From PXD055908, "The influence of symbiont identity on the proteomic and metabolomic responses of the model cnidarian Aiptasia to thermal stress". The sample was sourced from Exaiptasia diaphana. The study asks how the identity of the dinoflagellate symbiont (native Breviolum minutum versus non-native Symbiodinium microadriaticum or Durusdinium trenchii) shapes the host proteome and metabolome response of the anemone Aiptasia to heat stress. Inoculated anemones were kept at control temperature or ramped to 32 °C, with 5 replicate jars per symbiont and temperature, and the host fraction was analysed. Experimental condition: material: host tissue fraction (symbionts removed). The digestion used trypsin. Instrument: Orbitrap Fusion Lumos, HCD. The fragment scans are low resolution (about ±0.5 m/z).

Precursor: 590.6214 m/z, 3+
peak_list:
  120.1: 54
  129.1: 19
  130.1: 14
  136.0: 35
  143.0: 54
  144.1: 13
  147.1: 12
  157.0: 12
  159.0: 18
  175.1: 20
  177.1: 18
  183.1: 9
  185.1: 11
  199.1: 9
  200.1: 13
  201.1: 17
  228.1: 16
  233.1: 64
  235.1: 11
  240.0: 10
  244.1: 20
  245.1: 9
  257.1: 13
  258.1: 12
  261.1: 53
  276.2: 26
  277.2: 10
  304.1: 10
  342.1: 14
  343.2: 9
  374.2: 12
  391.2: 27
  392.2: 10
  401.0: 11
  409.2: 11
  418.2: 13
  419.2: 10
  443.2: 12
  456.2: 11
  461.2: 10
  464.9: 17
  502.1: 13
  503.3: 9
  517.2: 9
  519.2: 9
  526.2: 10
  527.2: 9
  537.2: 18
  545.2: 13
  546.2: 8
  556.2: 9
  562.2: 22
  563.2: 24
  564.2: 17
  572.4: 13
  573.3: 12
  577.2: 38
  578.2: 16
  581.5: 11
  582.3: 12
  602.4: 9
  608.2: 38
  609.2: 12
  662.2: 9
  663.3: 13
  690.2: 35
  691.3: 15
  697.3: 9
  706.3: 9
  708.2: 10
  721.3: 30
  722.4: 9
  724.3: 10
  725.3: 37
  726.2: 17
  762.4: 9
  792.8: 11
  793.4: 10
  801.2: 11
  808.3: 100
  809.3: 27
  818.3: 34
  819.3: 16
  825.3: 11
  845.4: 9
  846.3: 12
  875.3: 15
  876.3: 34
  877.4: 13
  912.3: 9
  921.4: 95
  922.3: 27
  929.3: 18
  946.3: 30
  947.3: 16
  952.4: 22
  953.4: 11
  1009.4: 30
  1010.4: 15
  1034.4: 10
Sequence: FSAQQYVQQLE[Carbamidomethyl]SER
Certainty: 75%
Lower-ranked matches: n/a
Neutral mass: 1768.842 Da
Labelled peaks: 120.1: immonium F, 577.2: y4+, 725.3: b6+, 136.0: immonium Y, 690.2: y5+ or b11++, 818.3: y6+, 946.3: y7+, 391.2: y3+, 562.2: b5+, 952.4: b8+, 175.1: y1+, 726.2: b6+ isotope, 947.3: y7+ isotope, 578.2: y4+ isotope, 819.3: y6+ isotope, 545.2: b5-NH3+, 157.0: y1-H2O+, 953.4: b8+ isotope, 235.1: b2+, 392.2: y3+ isotope, 304.1: y2+, 697.3: a6+